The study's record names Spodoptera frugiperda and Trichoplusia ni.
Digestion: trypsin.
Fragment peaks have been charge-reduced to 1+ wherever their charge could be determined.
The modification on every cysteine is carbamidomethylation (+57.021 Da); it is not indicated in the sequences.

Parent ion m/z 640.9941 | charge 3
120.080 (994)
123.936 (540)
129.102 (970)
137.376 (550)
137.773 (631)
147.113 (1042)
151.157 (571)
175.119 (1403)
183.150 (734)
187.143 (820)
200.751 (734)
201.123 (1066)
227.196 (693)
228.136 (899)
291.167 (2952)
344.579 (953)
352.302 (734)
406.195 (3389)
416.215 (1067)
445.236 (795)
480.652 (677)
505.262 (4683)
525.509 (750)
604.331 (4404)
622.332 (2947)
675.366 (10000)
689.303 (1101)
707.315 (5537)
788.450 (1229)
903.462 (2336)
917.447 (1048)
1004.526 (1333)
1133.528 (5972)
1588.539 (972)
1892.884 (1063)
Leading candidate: SFYHTAPITDLAVVDGSK
Confidence: confident
Calculated monoisotopic mass: 1919.9629 Da
Intensity explained: 68%
Cleavages seen: 9 of 17
Source protein: non-specific serine/threonine protein kinase (LOC113494260, A0A7E5VJ51)
Residues: 1335-1352
Taxon: Trichoplusia ni
Measured neutral mass: 1919.960 Da
What each peak is:
675.37,y7
1133.53,b10
707.32,b6
505.26,y5
604.33,y6
406.20,y4
291.17,y3
1004.53,y10
788.45,y8
689.30,b6-H2O
917.45,b8
147.11,y1
120.08,imm. F
129.10,y1-H2O